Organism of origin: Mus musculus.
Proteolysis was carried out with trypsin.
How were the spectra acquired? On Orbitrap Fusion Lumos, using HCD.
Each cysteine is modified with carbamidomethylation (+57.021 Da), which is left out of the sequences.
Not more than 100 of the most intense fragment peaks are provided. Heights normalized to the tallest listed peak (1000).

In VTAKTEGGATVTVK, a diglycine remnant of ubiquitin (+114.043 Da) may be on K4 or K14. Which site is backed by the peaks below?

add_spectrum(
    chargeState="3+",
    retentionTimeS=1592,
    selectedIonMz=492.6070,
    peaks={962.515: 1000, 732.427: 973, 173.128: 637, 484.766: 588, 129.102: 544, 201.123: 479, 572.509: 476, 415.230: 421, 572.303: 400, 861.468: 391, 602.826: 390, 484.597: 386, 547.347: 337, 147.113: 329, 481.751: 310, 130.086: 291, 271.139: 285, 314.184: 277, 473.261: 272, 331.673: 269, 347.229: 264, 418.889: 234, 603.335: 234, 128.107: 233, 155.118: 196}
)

So it is K4: VTAK(gg)TEGGATVTVK. The assignment to K4 agrees with y5 at 547.347, y9 at 861.468 and y10 at 962.515, while the assignment to K14 does not.

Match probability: 99%
Interpreted peaks:
m/z 129.10: y1-H2O
m/z 130.09: y1-NH3
m/z 147.11: y1
m/z 173.13: a2
m/z 201.12: b2
m/z 314.18: internal AK(gg)
m/z 347.23: y3
m/z 415.23: internal TAK(gg)
m/z 547.35: y5
m/z 602.83: y11++
m/z 732.43: y8
m/z 861.47: y9
m/z 962.52: y10